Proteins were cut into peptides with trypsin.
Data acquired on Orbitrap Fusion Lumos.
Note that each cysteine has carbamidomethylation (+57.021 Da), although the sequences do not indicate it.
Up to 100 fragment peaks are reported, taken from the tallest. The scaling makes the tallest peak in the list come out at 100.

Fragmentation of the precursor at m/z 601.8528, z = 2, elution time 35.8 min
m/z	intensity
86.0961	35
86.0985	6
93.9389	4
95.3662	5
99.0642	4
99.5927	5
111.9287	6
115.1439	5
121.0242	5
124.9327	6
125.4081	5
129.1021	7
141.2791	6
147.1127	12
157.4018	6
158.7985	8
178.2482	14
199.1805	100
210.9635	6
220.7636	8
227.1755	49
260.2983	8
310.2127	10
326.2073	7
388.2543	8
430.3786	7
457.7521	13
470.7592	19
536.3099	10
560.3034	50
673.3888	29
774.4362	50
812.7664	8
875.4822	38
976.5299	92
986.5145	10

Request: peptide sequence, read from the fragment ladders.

Converting the precursor at m/z 601.8528 (2+) to neutral mass gives 1201.691 Da.

y ladder as read from the C-terminus, with water plus a proton (19.018) as the base:
y1 147.1127: +128.0949 = K
y3 388.2543: +241.1416 = a gap consistent with L/I + Q
y5 560.3034: +172.0491 = a gap consistent with D + G
y6 673.3888: +113.0854 = L/I
y7 774.4362: +101.0474 = T
y8 875.4822: +101.0460 = T
y9 976.5299: +101.0477 = T
Last y ion to MH+: 226.17 = a gap consistent with L/I + L/I

Reading, N- to C-terminus: [226.17 Da]TTTL[172.0491 Da][241.1416 Da]K (unresolved stretches are given as masses). Mass does not tell L from I, so L stands for either.

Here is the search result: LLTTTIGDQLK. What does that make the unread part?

Gap 226.17 -> LL (226.168)
Gap 172.0491 -> GD (172.048)
Gap 241.1416 -> QL (241.143)
The whole peptide comes to 1201.692 Da, against 1201.691 measured.

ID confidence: 99%
Marked peaks:
- 199.1805: a2
- 976.5299: y9
- 774.4362: y7
- 560.3034: y5
- 227.1755: b2
- 875.4822: y8
- 86.0961: imm L/I
- 673.3888: y6
- 147.1127: y1
- 536.3099: y10-H2O²⁺
- 310.2127: b3-H2O
- 388.2543: y3
- 129.1021: y1-H2O